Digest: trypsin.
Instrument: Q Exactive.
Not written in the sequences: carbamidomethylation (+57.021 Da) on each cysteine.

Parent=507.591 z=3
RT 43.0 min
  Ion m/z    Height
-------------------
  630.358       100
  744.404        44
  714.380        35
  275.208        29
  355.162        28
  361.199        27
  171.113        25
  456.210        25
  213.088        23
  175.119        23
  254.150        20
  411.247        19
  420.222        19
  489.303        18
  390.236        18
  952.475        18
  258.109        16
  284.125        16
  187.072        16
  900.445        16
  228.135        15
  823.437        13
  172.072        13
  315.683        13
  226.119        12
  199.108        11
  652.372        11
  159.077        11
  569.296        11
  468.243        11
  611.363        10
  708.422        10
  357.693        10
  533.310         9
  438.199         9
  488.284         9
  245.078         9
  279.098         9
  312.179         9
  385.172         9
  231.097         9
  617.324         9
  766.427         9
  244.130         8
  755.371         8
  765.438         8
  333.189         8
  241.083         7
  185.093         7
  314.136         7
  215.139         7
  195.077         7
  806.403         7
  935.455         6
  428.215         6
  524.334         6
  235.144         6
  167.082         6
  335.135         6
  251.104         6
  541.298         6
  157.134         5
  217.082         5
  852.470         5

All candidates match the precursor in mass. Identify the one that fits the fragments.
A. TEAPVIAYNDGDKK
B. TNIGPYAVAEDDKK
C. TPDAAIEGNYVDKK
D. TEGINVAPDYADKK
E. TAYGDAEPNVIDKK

C

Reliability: 99%
Fragment ions: 171.113 = a2; 199.108 = b2; 258.109 = int DAA; 275.208 = y2; 284.125 = int PDA; 314.136 = b3; 335.135 = int GNY; 355.162 = int PDAA; 385.172 = b4; 390.236 = y3; 428.215 = a5; 438.199 = b5-H2O; 456.210 = b5; 489.303 = y4; 541.298 = a6; 569.296 = b6; 652.372 = y5; 806.403 = y7-NH3; 823.437 = y7; 935.455 = y8-NH3; 952.475 = y8